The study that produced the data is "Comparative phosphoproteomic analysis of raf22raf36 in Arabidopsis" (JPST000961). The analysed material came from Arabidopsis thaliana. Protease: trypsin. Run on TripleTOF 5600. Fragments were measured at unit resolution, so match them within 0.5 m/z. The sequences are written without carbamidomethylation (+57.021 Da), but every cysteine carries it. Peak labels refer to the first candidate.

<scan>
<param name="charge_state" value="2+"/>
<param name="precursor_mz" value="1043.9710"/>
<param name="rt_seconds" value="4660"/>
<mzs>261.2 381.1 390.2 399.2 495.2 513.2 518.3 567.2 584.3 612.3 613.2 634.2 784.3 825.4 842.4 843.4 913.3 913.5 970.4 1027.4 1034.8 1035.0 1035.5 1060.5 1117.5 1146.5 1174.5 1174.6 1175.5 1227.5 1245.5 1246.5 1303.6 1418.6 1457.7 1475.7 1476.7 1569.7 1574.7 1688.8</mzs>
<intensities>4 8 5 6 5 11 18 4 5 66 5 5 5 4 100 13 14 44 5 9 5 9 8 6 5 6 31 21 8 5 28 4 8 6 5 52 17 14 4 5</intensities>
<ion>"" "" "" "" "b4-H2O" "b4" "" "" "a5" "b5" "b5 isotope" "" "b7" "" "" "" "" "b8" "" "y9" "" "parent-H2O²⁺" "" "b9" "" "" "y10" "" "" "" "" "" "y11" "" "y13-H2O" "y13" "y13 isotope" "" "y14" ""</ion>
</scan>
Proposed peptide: ARREVTAEM(+15.99)SEDFSEGEK (fairly confident, 90%)
Precursor error: +0.1 ppm | Share of listed intensity explained: 48% | Backbone bonds with an ion: 5 of 17 | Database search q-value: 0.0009 | Neutral mass: 2085.927 Da